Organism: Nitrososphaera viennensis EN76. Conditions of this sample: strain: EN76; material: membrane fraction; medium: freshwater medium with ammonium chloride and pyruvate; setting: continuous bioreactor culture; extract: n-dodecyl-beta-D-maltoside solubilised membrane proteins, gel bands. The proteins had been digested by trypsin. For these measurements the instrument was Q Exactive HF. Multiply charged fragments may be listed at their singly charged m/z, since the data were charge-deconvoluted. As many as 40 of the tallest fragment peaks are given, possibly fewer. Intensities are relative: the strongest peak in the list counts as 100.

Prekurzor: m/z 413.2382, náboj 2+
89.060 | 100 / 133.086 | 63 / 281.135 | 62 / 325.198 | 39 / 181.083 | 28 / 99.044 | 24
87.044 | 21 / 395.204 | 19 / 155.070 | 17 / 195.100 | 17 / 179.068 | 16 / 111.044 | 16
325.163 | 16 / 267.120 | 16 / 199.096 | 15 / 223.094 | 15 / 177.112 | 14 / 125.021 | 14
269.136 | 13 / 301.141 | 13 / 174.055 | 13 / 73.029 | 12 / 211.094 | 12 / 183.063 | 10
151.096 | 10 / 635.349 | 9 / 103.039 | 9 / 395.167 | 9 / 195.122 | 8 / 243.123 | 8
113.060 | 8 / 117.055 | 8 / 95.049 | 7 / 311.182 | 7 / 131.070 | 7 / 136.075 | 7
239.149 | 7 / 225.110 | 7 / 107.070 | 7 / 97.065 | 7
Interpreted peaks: none made
First choice: no reliable match